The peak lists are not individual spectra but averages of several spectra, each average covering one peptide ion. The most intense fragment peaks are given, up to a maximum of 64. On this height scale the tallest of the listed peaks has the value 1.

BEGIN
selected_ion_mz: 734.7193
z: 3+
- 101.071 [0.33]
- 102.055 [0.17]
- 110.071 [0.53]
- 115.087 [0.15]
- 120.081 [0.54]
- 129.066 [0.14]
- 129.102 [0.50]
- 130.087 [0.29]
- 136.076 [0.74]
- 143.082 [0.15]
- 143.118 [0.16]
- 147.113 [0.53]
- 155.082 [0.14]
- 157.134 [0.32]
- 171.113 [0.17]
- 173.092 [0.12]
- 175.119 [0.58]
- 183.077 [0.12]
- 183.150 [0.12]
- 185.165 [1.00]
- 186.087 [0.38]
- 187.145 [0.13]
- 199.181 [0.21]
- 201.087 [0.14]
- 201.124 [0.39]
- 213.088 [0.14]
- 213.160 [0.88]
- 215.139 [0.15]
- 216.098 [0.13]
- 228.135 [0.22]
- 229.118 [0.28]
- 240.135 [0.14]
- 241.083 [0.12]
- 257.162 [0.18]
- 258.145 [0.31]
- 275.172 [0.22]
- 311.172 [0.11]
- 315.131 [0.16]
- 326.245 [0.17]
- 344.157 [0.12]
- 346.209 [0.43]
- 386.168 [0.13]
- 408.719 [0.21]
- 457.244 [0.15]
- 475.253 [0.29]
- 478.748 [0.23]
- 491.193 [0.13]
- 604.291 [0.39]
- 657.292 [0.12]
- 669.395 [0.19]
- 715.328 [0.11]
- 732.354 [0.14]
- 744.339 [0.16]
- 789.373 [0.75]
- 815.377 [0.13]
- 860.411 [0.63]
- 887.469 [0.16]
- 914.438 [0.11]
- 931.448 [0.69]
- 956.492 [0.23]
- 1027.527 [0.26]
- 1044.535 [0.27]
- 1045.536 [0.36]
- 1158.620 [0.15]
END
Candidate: VILSQQM(ox)ASAIIAAGQEEAQK
Posterior probability: 0.99
Modifications: oxidation on M7; Molecular formula: C93H160N26O33S; Theoretical neutral mass: 2201.1362 Da; Backbone bonds with an ion: 15 of 20; Taxon: Escherichia coli; Order not fixed by the main ion series: V1-I2, S4-Q6, M7-A8, S9-A10
Assigned peaks: 101.071 [imm(Q)]; 102.055 [imm(E)]; 115.087 [AA-CO internal]; 129.066 [AG internal]; 129.102 [y1-H2O]; 130.087 [y1-NH3]; 143.082 [AA internal]; 147.113 [y1]; 173.092 [EA-CO internal]; 183.077 [EA-H2O internal]; 185.165 [a2]; 186.087 [GQ internal]; 201.087 [EA internal]; 201.124 [LS internal]; 213.160 [b2]; 216.098 [SQ internal]; 257.162 [y2-H2O]; 258.145 [y2-NH3]; 275.172 [y2]; 315.131 [GQE internal]; 326.245 [b3]; 344.157 [SQQ internal]; 346.209 [y3]; 386.168 [AGQE internal]; 457.244 [y4-H2O]; 475.253 [y4]; 491.193 [SQQM(ox) internal]; 604.291 [y5]; 669.395 [b6]; 715.328 [y6-NH3]; 732.354 [y6]; 789.373 [y7]; 860.411 [y8]; 887.469 [b8]; 931.448 [y9]; 956.492 [b9-H2O]; 1027.527 [b10-H2O]; 1044.535 [y10]; 1045.536 [b10]; 1158.620 [b11]

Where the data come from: The biological material was derived from Escherichia coli. The data were collected using HCD fragmentation.